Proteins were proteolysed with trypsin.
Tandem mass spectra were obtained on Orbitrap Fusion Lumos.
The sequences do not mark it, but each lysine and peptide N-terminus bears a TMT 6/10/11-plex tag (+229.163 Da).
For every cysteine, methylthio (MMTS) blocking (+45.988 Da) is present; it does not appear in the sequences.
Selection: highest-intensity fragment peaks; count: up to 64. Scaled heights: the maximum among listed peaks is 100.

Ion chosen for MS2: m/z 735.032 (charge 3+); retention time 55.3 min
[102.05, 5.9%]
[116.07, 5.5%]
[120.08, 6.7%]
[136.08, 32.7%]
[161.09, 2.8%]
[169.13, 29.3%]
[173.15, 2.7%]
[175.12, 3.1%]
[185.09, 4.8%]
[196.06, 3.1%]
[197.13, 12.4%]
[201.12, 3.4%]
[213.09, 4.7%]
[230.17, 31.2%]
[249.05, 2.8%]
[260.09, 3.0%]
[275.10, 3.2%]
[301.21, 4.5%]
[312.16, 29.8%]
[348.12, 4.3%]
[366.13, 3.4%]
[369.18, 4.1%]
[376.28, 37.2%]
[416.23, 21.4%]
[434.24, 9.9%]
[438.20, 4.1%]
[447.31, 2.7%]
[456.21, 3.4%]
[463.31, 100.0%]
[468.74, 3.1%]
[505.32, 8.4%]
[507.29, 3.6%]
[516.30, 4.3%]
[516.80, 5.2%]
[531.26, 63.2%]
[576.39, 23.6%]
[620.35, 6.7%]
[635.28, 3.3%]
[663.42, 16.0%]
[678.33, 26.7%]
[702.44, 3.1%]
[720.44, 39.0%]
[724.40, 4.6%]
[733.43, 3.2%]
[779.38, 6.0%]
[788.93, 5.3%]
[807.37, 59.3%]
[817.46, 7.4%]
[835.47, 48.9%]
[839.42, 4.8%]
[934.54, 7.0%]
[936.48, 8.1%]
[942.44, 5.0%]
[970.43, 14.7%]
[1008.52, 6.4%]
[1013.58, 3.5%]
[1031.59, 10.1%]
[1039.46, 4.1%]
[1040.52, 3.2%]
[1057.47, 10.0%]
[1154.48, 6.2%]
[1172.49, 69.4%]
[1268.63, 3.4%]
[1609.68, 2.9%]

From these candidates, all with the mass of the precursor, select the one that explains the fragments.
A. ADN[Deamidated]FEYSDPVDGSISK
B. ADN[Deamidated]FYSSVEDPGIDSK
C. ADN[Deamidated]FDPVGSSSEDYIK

A (ADN[Deamidated]FEYSDPVDGSISK).

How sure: secure, 99%
Ions assigned: y(1) (376.28) | y(2) (463.31) | y(3) (576.39) | y(4) (663.42) | y(5) (720.44) | y(6) (835.47) | y(7) (934.54) | y(8) (1031.59) | y(8)^2 (516.30) | b(1) (301.21) | b(2) (416.23) | b(3) (531.26) | b(4) (678.33) | b(5) (807.37) | b(6) (970.43) | b(7) (1057.47) | b(8) (1172.49) | y(5)-18 (702.44) | y(6)-18 (817.46) | y(8)-18 (1013.58) | y(8)-18^2 (507.29) | b(7)-18 (1039.46) | b(8)-18 (1154.48) | b(13)-18 (1609.68) | a(5) (779.38) | a(6) (942.44) | int PV-28 (169.13) | int DP-28 (185.09) | int PV (197.13) | int SI (201.12) | int DP (213.09) | int DGS (260.09) | int DPV (312.16) | int YSD-18 (348.12) | int YSD (366.13) | int PVDG (369.18) | int PVDGS (456.21) | Imm-E (102.05) | Imm-F (120.08) | Imm-Y (136.08) | intact tag (230.17) | y(8)^2 iso1 (516.80)